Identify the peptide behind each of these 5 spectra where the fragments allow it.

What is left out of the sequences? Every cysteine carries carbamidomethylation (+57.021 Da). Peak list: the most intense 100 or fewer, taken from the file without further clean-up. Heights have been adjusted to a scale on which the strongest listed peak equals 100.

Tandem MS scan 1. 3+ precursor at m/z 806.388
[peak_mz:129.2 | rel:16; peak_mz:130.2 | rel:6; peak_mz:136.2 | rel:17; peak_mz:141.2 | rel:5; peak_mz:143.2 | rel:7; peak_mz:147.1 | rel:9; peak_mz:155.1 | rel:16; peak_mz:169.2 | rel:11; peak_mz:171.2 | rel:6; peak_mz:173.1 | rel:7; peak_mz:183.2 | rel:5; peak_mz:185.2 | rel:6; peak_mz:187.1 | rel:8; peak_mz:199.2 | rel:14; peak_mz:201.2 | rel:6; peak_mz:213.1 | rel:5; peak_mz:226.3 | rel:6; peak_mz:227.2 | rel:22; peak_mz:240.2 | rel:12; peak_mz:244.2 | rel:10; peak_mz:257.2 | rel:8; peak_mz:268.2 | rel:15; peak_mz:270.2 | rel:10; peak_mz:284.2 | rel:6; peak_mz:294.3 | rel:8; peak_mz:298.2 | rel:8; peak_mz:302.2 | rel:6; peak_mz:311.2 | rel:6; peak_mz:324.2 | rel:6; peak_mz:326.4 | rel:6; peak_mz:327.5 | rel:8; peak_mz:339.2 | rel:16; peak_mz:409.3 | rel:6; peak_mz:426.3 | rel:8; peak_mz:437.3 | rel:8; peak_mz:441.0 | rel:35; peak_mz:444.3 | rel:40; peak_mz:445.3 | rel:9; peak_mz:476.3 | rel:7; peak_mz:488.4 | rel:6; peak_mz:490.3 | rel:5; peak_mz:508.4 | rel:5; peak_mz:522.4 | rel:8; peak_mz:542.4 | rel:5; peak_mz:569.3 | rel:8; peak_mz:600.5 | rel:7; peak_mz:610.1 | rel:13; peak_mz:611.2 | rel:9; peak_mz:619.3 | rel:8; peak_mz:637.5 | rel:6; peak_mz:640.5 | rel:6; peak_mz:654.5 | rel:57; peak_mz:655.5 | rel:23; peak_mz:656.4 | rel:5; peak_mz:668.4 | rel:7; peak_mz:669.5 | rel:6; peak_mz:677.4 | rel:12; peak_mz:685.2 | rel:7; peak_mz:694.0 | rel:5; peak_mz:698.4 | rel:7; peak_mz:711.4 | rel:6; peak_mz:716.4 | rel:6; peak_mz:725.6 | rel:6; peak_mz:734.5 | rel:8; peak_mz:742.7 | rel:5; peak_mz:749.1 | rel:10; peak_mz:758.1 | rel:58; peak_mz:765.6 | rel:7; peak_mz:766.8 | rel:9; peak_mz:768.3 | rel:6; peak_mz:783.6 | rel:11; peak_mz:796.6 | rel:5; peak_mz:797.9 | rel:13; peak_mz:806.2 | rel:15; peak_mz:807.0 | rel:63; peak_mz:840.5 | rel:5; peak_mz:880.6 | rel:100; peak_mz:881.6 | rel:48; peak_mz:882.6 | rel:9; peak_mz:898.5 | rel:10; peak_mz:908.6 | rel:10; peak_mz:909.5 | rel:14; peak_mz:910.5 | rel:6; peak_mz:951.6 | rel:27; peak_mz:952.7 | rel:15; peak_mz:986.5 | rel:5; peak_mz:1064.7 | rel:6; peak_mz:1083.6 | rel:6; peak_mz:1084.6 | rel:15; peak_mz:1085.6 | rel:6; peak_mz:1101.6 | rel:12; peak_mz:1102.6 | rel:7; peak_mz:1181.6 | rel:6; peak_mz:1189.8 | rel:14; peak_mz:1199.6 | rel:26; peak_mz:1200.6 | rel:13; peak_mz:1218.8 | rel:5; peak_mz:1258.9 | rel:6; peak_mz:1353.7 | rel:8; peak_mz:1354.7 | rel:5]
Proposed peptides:
  KGS[Phospho]SEESLGEDPGLAPEPLPTVK: 0.60
  KGSS[Phospho]EESLGEDPGLAPEPLPTVK: 0.35
The peaks do not settle the modification site.
Protein: Ankyrin-2 (ANK2, Q01484)
Annotated peaks (best match): y8 (880.6) | y6 (654.5) | y8 isotope (881.6) | y4 (444.3) | y8++ (441.0) | y9 (951.6) | b11 (1199.6) | y6 isotope (655.5) | y1-H2O (129.2) | b10 (1084.6) | y9 isotope (952.7) | y12++ (610.1) | b11 isotope (1200.6) | b13++ (677.4) | b11-H3PO4 (1101.6) | b2-NH3 (169.2) | y7 (783.6) | b8 (898.5) | y4 isotope (445.3) | y1 (147.1) | y4-H2O (426.3) | b5 (569.3) | b13 (1353.7) | b6 (698.4) | b11-H3PO4 isotope (1102.6) | y7-H2O (765.6) | b10 isotope (1085.6) | y10 (1064.7) | y6-NH3 (637.5) | y12 (1218.8) | b10-H3PO4 (986.5) | b13 isotope (1354.7)

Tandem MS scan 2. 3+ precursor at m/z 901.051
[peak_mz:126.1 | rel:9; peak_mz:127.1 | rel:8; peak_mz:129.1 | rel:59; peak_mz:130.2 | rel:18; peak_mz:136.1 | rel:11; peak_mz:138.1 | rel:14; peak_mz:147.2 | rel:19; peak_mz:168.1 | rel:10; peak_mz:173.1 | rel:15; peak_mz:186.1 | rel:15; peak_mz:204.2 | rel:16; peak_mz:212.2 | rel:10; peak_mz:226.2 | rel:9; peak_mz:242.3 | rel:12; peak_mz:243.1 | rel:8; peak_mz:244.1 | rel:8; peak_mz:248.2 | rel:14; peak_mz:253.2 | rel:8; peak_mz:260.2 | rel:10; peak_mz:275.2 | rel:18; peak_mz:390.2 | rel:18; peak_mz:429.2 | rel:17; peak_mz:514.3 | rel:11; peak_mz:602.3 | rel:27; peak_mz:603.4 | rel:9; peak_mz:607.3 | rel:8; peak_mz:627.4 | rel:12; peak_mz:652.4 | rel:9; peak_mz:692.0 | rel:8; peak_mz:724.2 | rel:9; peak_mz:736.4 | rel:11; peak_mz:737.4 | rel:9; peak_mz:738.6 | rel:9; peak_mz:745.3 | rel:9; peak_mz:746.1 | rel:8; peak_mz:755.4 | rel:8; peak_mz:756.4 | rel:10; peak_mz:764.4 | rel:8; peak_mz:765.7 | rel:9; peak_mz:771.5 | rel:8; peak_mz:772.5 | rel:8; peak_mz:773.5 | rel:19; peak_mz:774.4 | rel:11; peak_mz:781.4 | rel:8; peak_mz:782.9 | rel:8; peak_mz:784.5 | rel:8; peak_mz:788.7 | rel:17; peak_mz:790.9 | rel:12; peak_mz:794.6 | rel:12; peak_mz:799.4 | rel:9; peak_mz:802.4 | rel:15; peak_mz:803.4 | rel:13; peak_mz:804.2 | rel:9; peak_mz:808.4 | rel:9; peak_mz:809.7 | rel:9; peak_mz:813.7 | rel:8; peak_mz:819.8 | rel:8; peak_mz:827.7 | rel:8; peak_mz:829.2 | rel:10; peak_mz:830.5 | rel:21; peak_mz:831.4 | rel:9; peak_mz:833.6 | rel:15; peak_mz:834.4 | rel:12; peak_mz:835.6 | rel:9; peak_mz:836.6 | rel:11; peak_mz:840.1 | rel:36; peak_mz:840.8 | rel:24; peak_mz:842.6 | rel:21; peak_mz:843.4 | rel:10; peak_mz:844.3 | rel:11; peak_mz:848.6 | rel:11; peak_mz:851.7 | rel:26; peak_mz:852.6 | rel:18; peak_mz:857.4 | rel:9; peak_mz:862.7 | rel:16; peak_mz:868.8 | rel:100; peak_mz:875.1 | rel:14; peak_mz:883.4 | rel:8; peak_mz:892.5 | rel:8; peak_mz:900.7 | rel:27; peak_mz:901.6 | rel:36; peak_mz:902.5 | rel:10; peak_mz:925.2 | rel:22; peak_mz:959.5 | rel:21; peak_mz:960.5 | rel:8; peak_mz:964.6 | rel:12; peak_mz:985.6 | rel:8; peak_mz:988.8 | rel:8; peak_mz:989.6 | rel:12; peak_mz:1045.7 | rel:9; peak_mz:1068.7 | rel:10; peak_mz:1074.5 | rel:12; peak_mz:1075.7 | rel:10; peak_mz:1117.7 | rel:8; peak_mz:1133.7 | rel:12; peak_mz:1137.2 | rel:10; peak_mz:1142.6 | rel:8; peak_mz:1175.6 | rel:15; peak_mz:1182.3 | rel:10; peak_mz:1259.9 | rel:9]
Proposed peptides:
  LS[Phospho]TDDLKTEEEGKTDGEGNPDDGAK: 0.65
  LST[Phospho]DDLKTEEEGKTDGEGNPDDGAK: 0.30
The peaks do not settle the modification site.
Protein: Sodium channel regulatory subunit beta-2 (SCN2B, O60939)
Annotated peaks (best match): parent-H3PO4+++ (868.8) | y1-H2O (129.1) | y6 (602.3) | b16-H3PO4++ (851.7) | y18++ (925.2) | y10 (959.5) | y8 (773.5) | y1 (147.2) | y4 (390.2) | y3 (275.2) | y12 (1175.6) | y11 (1074.5) | b6-H3PO4 (627.4) | b5-H3PO4 (514.3) | y8 isotope (774.4) | y15++ (745.3) | y6 isotope (603.4) | y20++ (1045.7) | y13++ (652.4) | y10 isotope (960.5) | a2 or y5++ (253.2) | b21+++ (771.5) | y19++ (988.8)

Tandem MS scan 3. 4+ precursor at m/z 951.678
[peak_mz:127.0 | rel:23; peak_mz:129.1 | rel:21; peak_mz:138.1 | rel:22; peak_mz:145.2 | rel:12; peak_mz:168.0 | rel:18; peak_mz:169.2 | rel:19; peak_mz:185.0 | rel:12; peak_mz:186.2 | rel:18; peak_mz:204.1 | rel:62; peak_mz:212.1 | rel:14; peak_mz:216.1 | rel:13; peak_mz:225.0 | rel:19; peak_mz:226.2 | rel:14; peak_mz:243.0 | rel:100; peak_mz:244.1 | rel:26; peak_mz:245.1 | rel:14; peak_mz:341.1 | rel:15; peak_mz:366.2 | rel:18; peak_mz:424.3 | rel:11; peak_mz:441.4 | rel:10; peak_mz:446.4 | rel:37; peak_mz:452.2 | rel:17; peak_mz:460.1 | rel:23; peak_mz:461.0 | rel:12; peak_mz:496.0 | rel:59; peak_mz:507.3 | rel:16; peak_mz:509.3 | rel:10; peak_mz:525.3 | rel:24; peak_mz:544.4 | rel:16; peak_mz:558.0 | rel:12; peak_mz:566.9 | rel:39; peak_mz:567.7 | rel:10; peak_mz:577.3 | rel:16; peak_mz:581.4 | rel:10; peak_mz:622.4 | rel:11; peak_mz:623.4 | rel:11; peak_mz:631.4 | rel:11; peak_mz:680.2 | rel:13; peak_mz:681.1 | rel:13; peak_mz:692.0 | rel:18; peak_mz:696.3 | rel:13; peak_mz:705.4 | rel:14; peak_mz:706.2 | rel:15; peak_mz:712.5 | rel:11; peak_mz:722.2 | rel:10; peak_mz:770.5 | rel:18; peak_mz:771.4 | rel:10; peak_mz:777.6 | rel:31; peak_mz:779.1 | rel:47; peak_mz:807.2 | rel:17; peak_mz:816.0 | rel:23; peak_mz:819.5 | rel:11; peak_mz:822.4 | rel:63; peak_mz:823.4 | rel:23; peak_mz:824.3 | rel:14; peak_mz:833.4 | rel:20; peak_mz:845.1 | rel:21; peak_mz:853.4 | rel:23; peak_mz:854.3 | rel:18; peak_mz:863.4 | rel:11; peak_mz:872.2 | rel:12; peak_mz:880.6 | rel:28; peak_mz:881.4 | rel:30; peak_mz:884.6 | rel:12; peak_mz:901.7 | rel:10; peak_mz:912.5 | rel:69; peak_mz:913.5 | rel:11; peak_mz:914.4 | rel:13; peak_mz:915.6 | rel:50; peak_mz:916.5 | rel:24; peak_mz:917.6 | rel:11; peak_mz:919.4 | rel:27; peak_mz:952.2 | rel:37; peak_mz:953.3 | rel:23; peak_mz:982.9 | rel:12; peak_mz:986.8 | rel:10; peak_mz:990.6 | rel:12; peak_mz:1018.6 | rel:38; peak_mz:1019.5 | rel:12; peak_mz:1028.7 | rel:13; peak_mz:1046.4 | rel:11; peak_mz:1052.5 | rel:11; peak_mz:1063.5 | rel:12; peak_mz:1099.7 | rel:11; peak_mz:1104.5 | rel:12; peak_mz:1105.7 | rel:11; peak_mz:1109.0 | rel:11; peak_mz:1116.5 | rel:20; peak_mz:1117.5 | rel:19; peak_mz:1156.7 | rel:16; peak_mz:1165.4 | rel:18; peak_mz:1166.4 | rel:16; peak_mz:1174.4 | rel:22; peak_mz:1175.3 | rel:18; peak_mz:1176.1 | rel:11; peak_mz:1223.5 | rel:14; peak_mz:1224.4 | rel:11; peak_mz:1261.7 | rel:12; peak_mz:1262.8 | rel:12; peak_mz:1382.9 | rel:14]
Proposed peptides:
  VTNHEDGS[Phospho]PVNEPNETT[Phospho]PLTEPEKLPLKEEDGK: 0.80
  VTNHEDGS[Phospho]PVNEPNET[Phospho]TPLTEPEKLPLKEEDGK: 0.20
The peaks do not settle the modification site.
Protein: Neural cell adhesion molecule 2 (NCAM2, O15394)
Annotated peaks (best match): y16++ (912.5) | b8-H3PO4 (822.4) | y2 (204.1) | y8 (915.6) | b11-H3PO4++ (566.9) | b10-H3PO4 (1018.6) | b9-H3PO4 (919.4) | y8 isotope (916.5) | b8-H3PO4 isotope (823.4) | y1-H2O (129.1) | b10 (1116.5) | y2-H2O (186.2) | b4 (452.2) | y5 (577.3) | y10 (1156.7) | y12 (1382.9) | y6 (705.4) | b6 (696.3) | y9 (1028.7) | b10-H3PO4 isotope (1019.5) | b12-H3PO4++ (631.4) | b9++ (509.3) | b5 (581.4)

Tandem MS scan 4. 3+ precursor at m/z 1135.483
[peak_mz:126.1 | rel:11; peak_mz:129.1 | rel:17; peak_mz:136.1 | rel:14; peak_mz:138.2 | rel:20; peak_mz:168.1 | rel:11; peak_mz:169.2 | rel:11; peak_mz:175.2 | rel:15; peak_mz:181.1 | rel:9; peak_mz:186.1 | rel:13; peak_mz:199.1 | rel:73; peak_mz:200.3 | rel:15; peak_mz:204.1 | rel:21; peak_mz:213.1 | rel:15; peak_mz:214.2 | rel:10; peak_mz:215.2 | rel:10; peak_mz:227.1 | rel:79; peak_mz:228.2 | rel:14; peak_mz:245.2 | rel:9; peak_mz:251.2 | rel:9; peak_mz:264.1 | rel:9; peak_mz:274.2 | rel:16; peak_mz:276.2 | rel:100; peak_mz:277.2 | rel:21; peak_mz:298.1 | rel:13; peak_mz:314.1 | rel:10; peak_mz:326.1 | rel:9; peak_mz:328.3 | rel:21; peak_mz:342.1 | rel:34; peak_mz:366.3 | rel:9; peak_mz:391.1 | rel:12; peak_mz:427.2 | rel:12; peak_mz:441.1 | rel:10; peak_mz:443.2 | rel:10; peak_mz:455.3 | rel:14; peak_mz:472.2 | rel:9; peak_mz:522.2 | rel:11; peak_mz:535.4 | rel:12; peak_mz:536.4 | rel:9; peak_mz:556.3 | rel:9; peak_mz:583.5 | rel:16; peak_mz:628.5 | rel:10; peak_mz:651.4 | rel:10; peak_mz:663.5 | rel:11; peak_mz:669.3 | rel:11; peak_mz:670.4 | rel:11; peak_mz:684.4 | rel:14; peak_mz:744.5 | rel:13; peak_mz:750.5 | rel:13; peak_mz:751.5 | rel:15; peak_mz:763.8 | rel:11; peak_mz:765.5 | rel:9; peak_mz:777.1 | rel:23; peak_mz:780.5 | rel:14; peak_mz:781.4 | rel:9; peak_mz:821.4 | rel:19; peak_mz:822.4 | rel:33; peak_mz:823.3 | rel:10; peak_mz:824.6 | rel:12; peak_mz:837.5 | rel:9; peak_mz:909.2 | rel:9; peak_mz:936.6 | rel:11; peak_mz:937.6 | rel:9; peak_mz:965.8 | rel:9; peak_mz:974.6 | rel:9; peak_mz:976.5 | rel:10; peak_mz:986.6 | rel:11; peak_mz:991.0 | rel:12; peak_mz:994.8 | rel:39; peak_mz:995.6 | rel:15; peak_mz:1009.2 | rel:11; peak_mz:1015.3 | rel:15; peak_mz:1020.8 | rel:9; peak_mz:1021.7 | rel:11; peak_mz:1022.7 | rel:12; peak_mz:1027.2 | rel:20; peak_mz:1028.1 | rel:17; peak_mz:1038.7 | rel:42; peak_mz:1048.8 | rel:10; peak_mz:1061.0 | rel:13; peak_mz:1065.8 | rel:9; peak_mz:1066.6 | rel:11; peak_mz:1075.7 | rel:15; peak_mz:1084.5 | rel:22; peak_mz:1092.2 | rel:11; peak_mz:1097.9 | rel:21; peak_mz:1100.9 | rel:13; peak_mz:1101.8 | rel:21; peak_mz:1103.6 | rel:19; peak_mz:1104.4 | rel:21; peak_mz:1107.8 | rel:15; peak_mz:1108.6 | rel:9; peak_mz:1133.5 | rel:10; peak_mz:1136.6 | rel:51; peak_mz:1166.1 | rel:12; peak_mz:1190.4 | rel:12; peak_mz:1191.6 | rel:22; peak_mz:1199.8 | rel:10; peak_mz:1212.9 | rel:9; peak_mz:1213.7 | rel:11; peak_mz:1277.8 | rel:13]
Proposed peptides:
  LLTPDEIKQSPDEFCHS[Phospho]DFEDASQGSDTR: 0.85
  LLTPDEIKQS[Phospho]PDEFCHSDFEDASQGSDTR: 0.15
The peaks do not settle the modification site.
Modifications: phosphorylation on S17 | Elemental formula: C139H211N38O58PS | Bond coverage: 10 of 28 | Protein: BTB/POZ domain-containing protein KCTD16 (KCTD16, Q68DU8) | Order not fixed by the main ion series: P4-E6, I7-Q9, S10-E20, S23-S26
Annotated peaks (best match): y2 (276.2) | b2 (227.1) | a2 (199.1) | b9 (1038.7) | b3 (328.3) | y8 (821.4) | y1 (175.2) | y7 (750.5) | y3 (391.1) | b6 (669.3) | y9 (936.6) | b6-H2O (651.4)

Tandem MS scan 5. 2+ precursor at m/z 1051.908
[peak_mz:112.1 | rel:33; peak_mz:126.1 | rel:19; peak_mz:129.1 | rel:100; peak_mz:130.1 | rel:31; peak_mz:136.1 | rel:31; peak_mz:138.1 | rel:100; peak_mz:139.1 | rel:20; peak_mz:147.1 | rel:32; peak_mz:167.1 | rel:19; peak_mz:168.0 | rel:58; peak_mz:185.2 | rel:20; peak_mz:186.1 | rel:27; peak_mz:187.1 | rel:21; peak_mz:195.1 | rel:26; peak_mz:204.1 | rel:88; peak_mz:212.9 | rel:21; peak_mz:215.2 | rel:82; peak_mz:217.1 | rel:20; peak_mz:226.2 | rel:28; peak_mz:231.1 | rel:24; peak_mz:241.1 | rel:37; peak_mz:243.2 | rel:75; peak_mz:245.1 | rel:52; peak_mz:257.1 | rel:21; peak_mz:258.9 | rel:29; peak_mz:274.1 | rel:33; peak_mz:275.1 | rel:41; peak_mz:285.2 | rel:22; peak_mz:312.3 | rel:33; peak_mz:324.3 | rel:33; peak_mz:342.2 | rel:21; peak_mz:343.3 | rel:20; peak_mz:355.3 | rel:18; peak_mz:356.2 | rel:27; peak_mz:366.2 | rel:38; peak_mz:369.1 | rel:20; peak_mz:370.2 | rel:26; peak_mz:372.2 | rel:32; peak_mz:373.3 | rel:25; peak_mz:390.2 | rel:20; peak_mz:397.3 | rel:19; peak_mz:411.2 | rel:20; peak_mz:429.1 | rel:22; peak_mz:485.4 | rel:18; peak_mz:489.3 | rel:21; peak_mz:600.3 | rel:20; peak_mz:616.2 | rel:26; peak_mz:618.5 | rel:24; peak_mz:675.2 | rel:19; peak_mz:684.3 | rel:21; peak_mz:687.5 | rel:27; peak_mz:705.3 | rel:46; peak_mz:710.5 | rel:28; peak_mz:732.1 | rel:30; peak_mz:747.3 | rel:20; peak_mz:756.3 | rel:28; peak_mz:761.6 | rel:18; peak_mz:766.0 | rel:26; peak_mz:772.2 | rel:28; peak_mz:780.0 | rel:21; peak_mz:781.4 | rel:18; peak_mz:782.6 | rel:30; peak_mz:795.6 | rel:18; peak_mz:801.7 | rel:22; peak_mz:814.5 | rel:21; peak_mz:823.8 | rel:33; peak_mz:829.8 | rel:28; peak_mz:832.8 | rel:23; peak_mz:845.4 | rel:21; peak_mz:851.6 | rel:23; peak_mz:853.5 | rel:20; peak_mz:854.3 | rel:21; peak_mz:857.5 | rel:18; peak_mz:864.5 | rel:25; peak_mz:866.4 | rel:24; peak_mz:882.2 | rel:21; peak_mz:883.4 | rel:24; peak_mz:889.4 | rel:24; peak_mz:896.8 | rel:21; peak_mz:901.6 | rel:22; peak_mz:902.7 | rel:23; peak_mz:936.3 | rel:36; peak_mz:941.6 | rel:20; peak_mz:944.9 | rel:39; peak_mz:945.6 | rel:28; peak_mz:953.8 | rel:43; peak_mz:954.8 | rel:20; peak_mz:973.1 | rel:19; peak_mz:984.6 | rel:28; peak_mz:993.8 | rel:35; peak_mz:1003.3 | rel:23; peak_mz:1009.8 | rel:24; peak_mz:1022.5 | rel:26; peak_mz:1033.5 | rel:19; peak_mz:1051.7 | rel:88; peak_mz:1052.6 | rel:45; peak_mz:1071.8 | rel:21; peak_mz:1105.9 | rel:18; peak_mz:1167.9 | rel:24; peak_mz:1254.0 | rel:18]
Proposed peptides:
  ELVSS[Phospho]SSSGSDSDS[Phospho]EVDKK: 0.10
  ELVSS[Phospho]SSSGS[Phospho]DSDSEVDKK: 0.05
  ELVSS[Phospho]SSSGSDS[Phospho]DSEVDKK: 0.05
  ELVS[Phospho]SSSSGSDSDS[Phospho]EVDKK: 0.05
The peaks do not settle the modification site.
Annotated peaks (best match): y1-H2O (129.1) | a2 (215.2) | b2 (243.2) | y14-H3PO4++ (705.3) | y2 (275.1) | b3-H2O (324.3) | y1 (147.1) | y6-H3PO4 (687.5) | y8-H3PO4 (889.4) | y7-NH3 (883.4) | y5 or y12-H3PO4++ (618.5) | b4 (429.1) | y2-H2O (257.1) | y4 (489.3) | b3 (342.2) | y3 (390.2) | b4-H2O (411.2)

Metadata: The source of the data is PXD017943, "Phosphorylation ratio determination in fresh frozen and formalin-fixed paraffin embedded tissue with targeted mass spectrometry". The biological material was derived from Homo sapiens. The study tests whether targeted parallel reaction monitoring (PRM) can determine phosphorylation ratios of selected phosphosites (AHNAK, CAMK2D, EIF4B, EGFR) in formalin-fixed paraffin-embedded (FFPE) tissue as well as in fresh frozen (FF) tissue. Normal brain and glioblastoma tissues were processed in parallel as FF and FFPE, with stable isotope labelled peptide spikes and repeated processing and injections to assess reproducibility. MS/MS acquired on Orbitrap Fusion Lumos. Fragment m/z values are accurate only to about 0.5.